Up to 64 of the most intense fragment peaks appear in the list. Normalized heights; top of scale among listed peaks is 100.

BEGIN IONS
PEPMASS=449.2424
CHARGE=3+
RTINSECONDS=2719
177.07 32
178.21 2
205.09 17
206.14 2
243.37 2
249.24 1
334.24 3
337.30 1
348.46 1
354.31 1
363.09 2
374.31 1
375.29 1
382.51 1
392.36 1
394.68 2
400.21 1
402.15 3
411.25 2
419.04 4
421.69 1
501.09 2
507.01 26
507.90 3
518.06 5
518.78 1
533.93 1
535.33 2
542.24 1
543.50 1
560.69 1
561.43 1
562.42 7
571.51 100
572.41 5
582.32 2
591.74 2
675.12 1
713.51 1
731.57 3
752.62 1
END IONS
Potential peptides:
1) GFELPAGIEREK	99%
Molecular formula: C60H96N16O19
Calculated monoisotopic mass: 1344.7038 Da
Share of listed intensity explained: 76%
Precursor neutral mass: 1344.705 Da
Residues whose order the peaks leave open: G1-F2, L4-P5, G7-K12
Peak labels:
177.07	a2
205.09	b2
334.24	b3
402.15	y7++
507.01	y9++
562.42	y10-H2O++
571.51	y10++
731.57	y6

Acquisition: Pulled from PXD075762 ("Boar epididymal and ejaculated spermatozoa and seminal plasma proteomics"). Source organism: Sus scrofa domesticus. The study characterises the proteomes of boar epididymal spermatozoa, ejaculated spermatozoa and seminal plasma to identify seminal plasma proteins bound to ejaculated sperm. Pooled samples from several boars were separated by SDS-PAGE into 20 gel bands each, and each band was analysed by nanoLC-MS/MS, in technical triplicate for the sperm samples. Sample details: strain: Pietrain; material: epididymal spermatozoa; health: mature fertile; fraction: gel band 15; extract: SDS extraction, SDS-PAGE in-gel tryptic digest. Proteolysis: trypsin. The instrument in this experiment was LTQ Orbitrap Velos; ions were fragmented by CID. Fragment m/z values are accurate only to about 0.5.